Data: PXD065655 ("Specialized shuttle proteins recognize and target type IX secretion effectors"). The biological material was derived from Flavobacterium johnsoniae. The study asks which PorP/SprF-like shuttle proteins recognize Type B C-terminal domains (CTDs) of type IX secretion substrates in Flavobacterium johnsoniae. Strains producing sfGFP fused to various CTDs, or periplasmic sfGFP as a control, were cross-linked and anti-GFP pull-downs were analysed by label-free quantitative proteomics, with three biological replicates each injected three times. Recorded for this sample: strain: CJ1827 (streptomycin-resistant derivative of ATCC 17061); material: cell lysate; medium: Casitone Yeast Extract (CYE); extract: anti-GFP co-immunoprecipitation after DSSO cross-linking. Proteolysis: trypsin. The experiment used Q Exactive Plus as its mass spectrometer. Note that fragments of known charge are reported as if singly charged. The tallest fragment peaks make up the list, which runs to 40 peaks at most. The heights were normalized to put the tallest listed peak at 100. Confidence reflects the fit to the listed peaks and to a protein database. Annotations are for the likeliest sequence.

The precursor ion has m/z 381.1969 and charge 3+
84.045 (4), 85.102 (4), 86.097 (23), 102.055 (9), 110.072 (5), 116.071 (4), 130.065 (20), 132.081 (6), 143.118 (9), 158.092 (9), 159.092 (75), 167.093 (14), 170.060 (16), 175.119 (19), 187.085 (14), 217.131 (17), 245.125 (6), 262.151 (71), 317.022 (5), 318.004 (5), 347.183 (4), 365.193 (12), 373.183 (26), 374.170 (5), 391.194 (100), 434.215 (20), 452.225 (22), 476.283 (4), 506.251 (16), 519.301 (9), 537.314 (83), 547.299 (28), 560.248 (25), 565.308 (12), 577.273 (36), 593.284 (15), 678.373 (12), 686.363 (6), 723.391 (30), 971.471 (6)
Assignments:
175.119: y1
262.151: y2
391.194: y3
577.273: y4
971.471: y7
365.193: b3
452.225: b4
565.308: b5
158.092: y1-NH3
245.125: y2-NH3
373.183: y3-H2O
374.170: y3-NH3
560.248: y4-NH3
347.183: b3-H2O
434.215: b4-H2O
547.299: b5-H2O
143.118: a2
537.314: a5
84.045: imm(E-H2O)
86.097: imm(L/I)
102.055: imm(E)
110.072: imm(H)
159.092: imm(W)
Proposed peptides:
1. GIH(cam)SLWESR 50%
2. (cam)-GIHSLWESR 40%
The fragments leave the site open.